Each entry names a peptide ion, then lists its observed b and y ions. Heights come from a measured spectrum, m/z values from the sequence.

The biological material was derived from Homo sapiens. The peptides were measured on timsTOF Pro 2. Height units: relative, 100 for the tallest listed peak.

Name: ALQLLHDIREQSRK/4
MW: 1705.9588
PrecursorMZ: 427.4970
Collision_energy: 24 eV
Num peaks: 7
458.77 100 y7^2+
516.28 67 y8^2+
584.81 70 y9^2+
641.35 68 y10^2+
647.35 27 y5
697.90 100 y11^2+
761.93 62 y12^2+

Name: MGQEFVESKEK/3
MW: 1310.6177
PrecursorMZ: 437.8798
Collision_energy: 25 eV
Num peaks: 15
276.16 62 y2
317.13 46 b3
404.25 65 y3
433.73 80 y7^2+
446.17 58 b4
491.28 93 y4
498.26 92 y8^2+
562.29 100 y9^2+
590.80 74 y10^2+
593.24 53 b5
620.32 51 y5
692.31 29 b6
719.39 83 y6
866.46 87 y7
995.50 49 y8

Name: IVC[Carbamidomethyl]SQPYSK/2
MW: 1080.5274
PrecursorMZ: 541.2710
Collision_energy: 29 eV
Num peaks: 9
234.14 42 y2
373.19 56 b3
460.22 30 b4
494.26 100 y4
588.28 48 b5
622.32 48 y5
709.35 34 y6
869.38 80 y7
968.45 55 y8

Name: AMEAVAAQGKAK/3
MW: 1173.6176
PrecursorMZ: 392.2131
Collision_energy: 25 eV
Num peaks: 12
332.13 69 b3
337.20 76 y7^2+
403.16 64 b4
403.27 86 y4
486.78 60 y10^2+
502.23 70 b5
531.32 63 y5
602.36 65 y6
673.40 100 y7
772.47 60 y8
843.50 67 y9
972.55 96 y10

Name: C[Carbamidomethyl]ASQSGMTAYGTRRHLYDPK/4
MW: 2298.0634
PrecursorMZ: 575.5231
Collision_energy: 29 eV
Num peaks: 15
232.08 41 b2
244.17 100 y2
319.11 50 b3
447.17 20 b4
464.75 83 y7^2+
534.20 60 b5
591.22 48 b6
686.29 53 b13^2+
738.89 63 y12^2+
789.41 24 y13^2+
854.93 15 y14^2+
883.44 24 y15^2+
889.41 60 b16^2+
926.96 71 y16^2+
1185.65 22 y9